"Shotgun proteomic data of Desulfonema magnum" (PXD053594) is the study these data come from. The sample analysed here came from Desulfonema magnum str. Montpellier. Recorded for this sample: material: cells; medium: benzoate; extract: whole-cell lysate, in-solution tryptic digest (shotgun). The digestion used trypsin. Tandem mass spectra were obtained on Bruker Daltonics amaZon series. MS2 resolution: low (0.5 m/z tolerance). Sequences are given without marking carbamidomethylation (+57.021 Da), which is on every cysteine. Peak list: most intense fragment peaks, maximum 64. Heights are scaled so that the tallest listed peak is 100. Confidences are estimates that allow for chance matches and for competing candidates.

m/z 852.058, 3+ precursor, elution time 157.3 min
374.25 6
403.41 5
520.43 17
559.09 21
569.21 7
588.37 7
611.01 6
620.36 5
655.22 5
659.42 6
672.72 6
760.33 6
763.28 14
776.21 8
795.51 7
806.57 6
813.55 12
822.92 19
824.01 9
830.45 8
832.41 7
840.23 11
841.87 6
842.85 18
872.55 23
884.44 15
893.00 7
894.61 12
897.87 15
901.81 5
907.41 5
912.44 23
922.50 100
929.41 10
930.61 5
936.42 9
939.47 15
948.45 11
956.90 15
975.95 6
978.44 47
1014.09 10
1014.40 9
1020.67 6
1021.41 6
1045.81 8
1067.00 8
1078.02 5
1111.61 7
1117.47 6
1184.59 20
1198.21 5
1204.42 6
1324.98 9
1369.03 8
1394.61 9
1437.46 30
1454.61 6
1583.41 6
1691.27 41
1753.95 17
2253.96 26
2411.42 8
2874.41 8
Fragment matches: [(978.44, "b9-H2O"), (1437.46, "b13"), (2253.96, "b21"), (897.87, "b16^2+"), (939.47, "b17-H2O^2+"), (948.45, "b17^2+"), (830.45, "y16^2+"), (832.41, "b15-H2O^2+"), (1111.61, "b10"), (588.37, "y6"), (659.42, "y7"), (672.72, "y13^2+"), (760.33, "y8"), (1020.67, "y10"), (1117.47, "y11"), (374.25, "b3"), (1204.42, "b23^2+"), (841.87, "b15^2+")]
Call: MELSSSMETDVNLPFITADATGPK
P(correct): 0.99
Formula: C109H176N26O40S2; Calculated monoisotopic mass: 2553.1979 Da; Intensity explained: 27%; Backbone bonds with an ion: 12 of 23; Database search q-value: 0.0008; Species: Desulfonema magnum